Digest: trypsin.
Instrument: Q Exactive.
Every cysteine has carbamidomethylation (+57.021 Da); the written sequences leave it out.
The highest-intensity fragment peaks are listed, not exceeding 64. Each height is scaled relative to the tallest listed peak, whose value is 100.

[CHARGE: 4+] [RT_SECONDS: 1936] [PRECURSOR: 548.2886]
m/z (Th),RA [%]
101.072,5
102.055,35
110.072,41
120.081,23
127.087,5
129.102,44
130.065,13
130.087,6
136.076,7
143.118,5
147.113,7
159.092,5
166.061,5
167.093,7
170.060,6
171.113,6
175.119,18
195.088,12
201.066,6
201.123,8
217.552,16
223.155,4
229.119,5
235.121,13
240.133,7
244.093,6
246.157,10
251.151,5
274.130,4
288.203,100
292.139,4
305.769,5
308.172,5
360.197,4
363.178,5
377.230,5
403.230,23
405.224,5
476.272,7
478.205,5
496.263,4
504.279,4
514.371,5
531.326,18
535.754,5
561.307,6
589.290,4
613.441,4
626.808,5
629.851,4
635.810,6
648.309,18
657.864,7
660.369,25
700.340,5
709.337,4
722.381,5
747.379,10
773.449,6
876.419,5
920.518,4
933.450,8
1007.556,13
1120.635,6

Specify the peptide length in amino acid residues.
It contains 20 residues.

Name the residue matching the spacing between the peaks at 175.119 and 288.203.
With a residue mass of 113.084, leucine or isoleucine (L/I) matches the gap of 113.084.

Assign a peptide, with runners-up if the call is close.
- LGPHAGDVEGHLSFLEKDLR	0.99

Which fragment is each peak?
{"175.119": "y1", "288.203": "y2", "403.230": "y3", "531.326": "y4", "660.369": "y5", "773.449": "y6", "920.518": "y7", "1007.556": "y8", "504.279": "y8(2+)", "1120.635": "y9", "657.864": "y11(2+)", "722.381": "y12(2+)", "171.113": "b2", "405.224": "b4", "648.309": "b7", "747.379": "b8", "876.419": "b9", "933.450": "b10", "535.754": "b11(2+)", "635.810": "b13(2+)", "626.808": "b13-18(2+)", "700.340": "b14-18(2+)", "143.118": "a2", "377.230": "a4", "167.093": "GH-28 internal", "195.088": "GH internal", "201.123": "LS internal", "223.155": "HL-28 internal", "229.119": "VE internal", "235.121": "PH internal", "244.093": "AGD internal", "251.151": "HL internal", "292.139": "GPH internal", "308.172": "GHL internal", "363.178": "GPHA internal", "478.205": "PHAGD internal", "102.055": "Imm-E", "110.072": "Imm-H", "120.081": "Imm-F"}

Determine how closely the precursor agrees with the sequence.
The computed m/z is 548.2880; the error is therefore +1.1 ppm.

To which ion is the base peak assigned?
m/z 288.203, ion y2, the last 2 residues (LR), charge 1+.

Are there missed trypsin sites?
Missed sites: 1, after K17.